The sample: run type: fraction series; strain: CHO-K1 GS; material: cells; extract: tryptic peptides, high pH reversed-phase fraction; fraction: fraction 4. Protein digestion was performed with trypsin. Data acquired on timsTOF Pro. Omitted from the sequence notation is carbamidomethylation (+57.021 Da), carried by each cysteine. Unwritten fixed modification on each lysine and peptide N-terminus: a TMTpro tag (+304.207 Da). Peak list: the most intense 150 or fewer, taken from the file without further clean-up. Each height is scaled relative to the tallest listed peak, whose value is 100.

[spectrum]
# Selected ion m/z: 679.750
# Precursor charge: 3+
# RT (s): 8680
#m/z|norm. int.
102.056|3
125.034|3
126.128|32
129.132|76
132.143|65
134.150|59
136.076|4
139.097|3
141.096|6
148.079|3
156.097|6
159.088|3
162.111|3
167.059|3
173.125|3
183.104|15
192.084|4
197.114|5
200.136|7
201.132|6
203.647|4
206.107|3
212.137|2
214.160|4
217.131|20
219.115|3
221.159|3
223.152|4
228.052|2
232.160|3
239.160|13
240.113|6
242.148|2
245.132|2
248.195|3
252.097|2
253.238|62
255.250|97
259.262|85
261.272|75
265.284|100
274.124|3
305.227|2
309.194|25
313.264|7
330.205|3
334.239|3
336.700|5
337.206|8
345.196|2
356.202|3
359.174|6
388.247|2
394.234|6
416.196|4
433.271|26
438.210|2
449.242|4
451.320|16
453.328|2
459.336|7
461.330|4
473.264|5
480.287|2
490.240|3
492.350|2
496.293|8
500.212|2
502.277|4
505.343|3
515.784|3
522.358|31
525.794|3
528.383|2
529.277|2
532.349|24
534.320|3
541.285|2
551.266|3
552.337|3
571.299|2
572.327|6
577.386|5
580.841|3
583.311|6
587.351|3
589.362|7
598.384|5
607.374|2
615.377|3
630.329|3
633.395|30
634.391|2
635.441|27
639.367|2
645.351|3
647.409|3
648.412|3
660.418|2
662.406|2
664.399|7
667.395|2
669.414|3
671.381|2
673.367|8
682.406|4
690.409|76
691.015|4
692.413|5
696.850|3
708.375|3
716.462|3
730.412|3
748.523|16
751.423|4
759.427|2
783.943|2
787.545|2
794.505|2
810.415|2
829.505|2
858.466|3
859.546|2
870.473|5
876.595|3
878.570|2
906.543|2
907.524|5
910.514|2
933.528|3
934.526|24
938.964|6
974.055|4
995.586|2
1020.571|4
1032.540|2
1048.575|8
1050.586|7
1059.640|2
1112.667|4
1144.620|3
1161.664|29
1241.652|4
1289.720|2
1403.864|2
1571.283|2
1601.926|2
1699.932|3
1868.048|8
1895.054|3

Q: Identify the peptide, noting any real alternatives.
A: QVTGPFNLQLIAK - very strong, 99%

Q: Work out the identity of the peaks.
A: 129.132 reporter, 690.409 b4, 132.143 reporter, 134.150 reporter, 126.128 reporter, 522.358 y2, 633.395 b3, 1161.664 b8, 635.441 y3, 433.271 b1, 532.349 b2, 934.526 b6, 748.523 y4, 451.320 y1, 1048.575 b7, 359.174 PFN internal, 416.196 GPFN internal, 876.595 y5, 615.377 b3-H2O, 1144.620 b8-NH3, 906.543 a6, 1289.720 b9, 859.546 y5-NH3

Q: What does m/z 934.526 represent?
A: Ion b6 is the peak at m/z 934.526: the first 6 residues (QVTGPF), charge 1+.

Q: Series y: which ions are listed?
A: y1, y2, y3, y4 and y5.